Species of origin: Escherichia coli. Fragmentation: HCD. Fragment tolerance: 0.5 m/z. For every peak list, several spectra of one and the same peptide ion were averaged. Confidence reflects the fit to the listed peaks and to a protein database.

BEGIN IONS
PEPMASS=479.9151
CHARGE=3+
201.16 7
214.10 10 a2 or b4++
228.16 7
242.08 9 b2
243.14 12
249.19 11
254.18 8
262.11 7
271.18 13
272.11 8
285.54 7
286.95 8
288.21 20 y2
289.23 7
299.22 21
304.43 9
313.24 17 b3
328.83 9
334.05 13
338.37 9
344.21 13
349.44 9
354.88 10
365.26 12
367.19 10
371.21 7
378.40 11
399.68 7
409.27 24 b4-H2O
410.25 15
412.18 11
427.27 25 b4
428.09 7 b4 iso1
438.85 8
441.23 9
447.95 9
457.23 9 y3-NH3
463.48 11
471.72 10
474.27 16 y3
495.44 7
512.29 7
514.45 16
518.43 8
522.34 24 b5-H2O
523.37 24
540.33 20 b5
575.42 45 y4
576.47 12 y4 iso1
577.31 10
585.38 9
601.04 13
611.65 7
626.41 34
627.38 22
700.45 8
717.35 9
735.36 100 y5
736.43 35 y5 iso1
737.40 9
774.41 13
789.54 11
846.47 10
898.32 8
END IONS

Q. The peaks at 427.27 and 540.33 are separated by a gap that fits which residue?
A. Peak-to-peak difference 113.06; matches leucine or isoleucine (L/I), residue mass 113.08.

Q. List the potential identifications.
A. {"QIANIYC[Carbamidomethyl]TWLR": 0.99}

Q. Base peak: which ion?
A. The identity of the m/z 735.36 peak is y5: the last 5 residues (CTWLR), charge 1+.

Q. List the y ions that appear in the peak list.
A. y2, y3, y4 and y5.

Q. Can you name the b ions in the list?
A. b2, b3, b4 and b5.

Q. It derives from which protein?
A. Enterobactin synthase component F (entF, P11454), residues 152 to 162.